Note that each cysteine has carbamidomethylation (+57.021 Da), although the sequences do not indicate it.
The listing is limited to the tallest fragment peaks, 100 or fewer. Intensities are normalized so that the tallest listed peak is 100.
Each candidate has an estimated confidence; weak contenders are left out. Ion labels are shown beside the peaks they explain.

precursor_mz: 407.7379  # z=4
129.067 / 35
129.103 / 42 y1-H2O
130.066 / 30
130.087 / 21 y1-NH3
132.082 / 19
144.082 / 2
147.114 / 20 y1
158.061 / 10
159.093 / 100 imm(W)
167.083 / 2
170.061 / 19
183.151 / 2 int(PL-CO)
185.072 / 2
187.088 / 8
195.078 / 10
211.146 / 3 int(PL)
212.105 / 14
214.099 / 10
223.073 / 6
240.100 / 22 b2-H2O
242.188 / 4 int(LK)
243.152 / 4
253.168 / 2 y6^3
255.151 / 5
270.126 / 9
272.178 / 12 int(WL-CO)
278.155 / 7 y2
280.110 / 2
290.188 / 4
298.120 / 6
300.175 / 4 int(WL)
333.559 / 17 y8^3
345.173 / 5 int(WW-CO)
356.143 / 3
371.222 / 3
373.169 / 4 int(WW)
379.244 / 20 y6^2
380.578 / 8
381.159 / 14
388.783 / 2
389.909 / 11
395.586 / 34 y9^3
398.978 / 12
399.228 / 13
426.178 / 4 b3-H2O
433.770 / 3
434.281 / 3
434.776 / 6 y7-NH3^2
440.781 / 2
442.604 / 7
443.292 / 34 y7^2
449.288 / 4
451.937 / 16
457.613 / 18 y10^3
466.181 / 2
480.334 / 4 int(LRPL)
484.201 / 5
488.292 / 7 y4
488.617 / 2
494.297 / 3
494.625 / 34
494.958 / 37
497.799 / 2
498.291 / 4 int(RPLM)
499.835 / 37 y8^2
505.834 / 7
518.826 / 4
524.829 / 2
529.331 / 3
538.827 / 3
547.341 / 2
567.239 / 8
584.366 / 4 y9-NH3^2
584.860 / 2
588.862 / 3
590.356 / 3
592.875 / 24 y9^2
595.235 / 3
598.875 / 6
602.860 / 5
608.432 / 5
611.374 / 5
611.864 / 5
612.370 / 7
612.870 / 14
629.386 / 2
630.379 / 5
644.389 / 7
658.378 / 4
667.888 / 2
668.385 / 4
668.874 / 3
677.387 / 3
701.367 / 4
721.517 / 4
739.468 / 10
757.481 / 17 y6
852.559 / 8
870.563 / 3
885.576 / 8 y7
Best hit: EQWWLKLRPLMK
Estimated probability: 99%
Chemical formula: C78H122N20O16S
Calculated mass: 1626.9068 Da
Organism: Homo sapiens
Order not fixed by the main ion series: E1-Q2, L7-R8, P9-L10

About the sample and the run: Sample: Homo sapiens. Digest: trypsin. Peptide fragmentation: HCD.